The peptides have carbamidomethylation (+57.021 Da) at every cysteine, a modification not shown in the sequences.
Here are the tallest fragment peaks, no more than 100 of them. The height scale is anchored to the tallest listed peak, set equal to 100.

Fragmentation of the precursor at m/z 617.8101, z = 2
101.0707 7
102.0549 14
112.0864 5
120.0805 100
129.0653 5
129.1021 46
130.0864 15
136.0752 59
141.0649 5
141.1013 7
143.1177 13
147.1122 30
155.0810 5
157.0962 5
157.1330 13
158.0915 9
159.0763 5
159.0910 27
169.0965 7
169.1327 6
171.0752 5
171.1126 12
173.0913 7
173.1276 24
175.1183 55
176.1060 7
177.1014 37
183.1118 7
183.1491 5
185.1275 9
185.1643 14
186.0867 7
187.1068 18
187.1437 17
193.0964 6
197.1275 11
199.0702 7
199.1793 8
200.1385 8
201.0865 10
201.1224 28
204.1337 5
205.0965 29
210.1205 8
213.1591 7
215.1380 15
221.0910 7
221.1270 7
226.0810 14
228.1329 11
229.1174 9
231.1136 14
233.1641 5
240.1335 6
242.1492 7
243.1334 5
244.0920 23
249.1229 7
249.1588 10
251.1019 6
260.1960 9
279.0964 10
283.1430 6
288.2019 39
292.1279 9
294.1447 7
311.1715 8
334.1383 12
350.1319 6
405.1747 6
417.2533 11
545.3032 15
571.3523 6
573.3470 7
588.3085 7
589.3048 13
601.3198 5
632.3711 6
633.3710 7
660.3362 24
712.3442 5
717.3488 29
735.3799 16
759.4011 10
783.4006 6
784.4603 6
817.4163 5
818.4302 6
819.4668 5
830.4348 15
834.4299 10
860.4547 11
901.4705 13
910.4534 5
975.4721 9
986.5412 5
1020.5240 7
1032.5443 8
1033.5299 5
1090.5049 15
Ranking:
- GFQ(deam)ALGDAADIR (prob. 99%)
Mods: deamidation on Q3; Chemical formula: C53H83N15O19; Calculated mass: 1233.5990 Da; Species: Homo sapiens; Precursor neutral mass: 1233.606 Da; Stretches of unproven order: G1-F2, G6-D7, A8-D10
Fragment assignments:
112.0864 → R-NH3 immonium
120.0805 → F immonium
158.0915 → y1-NH3
175.1183 → y1
177.1014 → a2
205.0965 → b2
242.1492 → internal ALG
244.0920 → internal GDA
288.2019 → y2
334.1383 → b3
405.1747 → b4
545.3032 → y5
717.3488 → y7
830.4348 → y8
901.4705 → y9

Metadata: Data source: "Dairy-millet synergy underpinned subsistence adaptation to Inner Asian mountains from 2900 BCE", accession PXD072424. Sample: Homo sapiens. The sample: material: dental calculus; extract: EDTA demineralization, FASP tryptic digest. Digestion was done with trypsin. Instrument of acquisition: Q Exactive HF.